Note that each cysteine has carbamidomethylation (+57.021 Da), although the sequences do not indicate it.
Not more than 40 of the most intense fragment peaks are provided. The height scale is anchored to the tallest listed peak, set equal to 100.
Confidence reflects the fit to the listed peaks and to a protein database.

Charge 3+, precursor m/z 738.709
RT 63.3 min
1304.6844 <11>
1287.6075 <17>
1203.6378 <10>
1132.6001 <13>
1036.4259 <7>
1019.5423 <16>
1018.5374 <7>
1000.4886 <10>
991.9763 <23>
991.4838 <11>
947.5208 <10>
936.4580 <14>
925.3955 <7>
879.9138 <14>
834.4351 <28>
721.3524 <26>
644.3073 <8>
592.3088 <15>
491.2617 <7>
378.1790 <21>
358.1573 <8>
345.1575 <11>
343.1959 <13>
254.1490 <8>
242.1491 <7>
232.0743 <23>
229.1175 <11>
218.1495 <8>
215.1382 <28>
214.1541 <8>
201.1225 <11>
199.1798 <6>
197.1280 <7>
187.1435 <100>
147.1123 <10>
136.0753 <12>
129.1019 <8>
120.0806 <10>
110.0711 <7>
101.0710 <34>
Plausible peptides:
- TLQIDDSHTAGQILETICAK, 99%
Modifications: only the fixed ones | Formula: C93H156N26O34S | Theoretical neutral mass: 2213.0998 Da | Backbone bonds with an ion: 14 of 19 | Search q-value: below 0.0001 | Measured neutral mass: 2213.105 Da
Annotated peaks:
101.0710 → Imm-Q
110.0711 → Imm-H
129.1019 → y1-H2O
147.1123 → y1
187.1435 → a2
197.1280 → b2-H2O
201.1225 → y2-NH3
214.1541 → int LQ-CO
215.1382 → b2
218.1495 → y2
229.1175 → int ID
232.0743 → int CA
242.1491 → int LQ
343.1959 → b3
345.1575 → int ICA
378.1790 → y3
491.2617 → y4
592.3088 → y5
721.3524 → y6
834.4351 → y7
879.9138 → y16 2+
936.4580 → y17 2+
947.5208 → y8
991.4838 → y18-H2O 2+
991.9763 → y18-NH3 2+
1000.4886 → y18 2+
1132.6001 → y10
1203.6378 → y11
1304.6844 → y12

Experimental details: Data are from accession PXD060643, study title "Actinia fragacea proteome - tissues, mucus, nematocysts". Sample species: Actinia fragacea. Recorded for this sample: material: nematocysts; extract: SDT buffer protein extract, trypsin digest. Peptides were produced with trypsin as the protease. Instrument = Q Exactive HF.